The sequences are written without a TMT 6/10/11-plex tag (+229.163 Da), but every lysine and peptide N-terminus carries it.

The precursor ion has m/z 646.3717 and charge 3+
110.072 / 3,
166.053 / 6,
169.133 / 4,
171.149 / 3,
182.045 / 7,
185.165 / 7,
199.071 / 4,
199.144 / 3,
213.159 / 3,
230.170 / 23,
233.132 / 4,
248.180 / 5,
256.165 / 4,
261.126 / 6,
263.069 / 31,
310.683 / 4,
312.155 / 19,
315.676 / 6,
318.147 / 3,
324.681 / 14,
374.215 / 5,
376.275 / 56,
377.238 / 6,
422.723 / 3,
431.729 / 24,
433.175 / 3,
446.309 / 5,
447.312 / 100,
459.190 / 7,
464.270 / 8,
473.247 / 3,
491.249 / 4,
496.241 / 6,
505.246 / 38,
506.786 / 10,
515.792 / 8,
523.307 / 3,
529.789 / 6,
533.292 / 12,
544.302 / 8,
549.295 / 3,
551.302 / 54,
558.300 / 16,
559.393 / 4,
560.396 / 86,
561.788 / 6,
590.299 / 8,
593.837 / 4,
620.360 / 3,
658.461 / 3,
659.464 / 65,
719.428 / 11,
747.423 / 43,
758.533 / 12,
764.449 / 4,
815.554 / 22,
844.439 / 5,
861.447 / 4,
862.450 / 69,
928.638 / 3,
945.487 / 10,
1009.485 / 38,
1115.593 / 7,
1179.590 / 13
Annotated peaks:
376.275	y1+ +K
447.312	y2+ +A
560.396	y3+ +L
659.464	y4+ +V
758.533	y5+ +V
815.554	y6+ +G
928.638	y7+ +L
377.238	b1+ +F
464.270	b2+ +S
551.302	b3+ +S
747.423	b5+ +PV
862.450	b6+ +D
1009.485	b7+ +M(+15.99)
1179.590	b9+ +LG
533.292	b3-H2O+
844.439	b6-H2O+
945.487	b7-CH4SO+
1115.593	b9-CH4SO+
523.307	a3+
719.428	a5+
171.149	internal VV-CO
185.165	internal VL-CO
199.144	internal VV
213.159	internal VL
233.132	internal M(+15.99)L-CO
256.165	internal GVV
261.126	internal M(+15.99)L
263.069	internal DM(+15.99)
312.155	internal PVD
318.147	internal M(+15.99)LG
433.175	internal DM(+15.99)LG
459.190	internal PVDM(+15.99)
230.170	tag ion
Call: FSSPVDM(+15.99)LGVVLAK (99%)
Modified residues: oxidation on M7; Precursor mass error: -9.1 ppm; Bond coverage: 12 of 13; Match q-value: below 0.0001; Source protein: Nebulin (NEB, F6U1P4); Neutral mass: 1936.093 Da; Stretches of unproven order: P4-V5

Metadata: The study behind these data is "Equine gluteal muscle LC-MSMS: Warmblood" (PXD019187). Origin (species): Equus caballus. Sample details: strain: Warmblood; material: gluteus medius muscle; mixed groups: myofibrillar myopathy and control horses in one TMT10 set; extract: RIPA buffer protein extract, tryptic peptides. Digested with trypsin. Source instrument: Q Exactive HF.